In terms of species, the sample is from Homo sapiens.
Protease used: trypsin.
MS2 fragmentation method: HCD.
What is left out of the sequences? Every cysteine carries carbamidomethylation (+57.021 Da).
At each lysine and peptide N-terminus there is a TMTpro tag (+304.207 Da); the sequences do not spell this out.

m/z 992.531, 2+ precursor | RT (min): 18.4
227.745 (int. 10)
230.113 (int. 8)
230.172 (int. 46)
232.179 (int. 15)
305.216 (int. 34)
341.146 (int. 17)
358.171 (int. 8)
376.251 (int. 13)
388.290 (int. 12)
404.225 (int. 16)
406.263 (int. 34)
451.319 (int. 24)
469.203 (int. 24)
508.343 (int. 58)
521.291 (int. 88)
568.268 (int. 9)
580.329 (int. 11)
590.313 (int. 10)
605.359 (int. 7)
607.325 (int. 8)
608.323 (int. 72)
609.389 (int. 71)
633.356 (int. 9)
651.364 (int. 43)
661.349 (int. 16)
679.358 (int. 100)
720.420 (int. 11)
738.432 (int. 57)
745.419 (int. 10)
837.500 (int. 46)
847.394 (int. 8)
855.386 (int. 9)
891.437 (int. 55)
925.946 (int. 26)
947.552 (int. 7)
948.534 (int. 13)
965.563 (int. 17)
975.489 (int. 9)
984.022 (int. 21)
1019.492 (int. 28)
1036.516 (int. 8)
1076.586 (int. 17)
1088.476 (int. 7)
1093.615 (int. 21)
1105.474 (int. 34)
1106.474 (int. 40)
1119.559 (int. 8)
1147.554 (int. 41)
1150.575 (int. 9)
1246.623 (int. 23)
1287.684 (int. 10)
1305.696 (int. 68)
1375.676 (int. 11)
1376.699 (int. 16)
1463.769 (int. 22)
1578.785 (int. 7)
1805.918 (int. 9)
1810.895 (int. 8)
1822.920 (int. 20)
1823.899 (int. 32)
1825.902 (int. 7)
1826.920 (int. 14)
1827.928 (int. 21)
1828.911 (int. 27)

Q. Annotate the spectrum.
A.
- 451.319: y1
- 508.343: y2
- 609.389: y3
- 738.432: y4
- 837.500: y5
- 965.563: y6
- 1093.615: y7
- 1305.696: y9
- 1463.769: y11
- 1578.785: y12
- 406.263: b1
- 521.291: b2
- 608.323: b3
- 679.358: b4
- 891.437: b6
- 1019.492: b7
- 1147.554: b8
- 1246.623: b9
- 1375.676: b10
- 720.420: y4-H2O
- 947.552: y6-H2O
- 948.534: y6-NH3
- 1076.586: y7-NH3
- 1287.684: y9-H2O
- 590.313: b3-H2O
- 661.349: b4-H2O
- 580.329: a3
- 651.364: a4
- 1119.559: a8
- 984.022: precursor-NH3++
- 341.146: int(PDQ)
- 469.203: int(PDQQ)
- 568.268: int(PDQQV)
- 305.216: whole tag

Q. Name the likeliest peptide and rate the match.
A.
1) TDSAPDQQVETGK | 0.99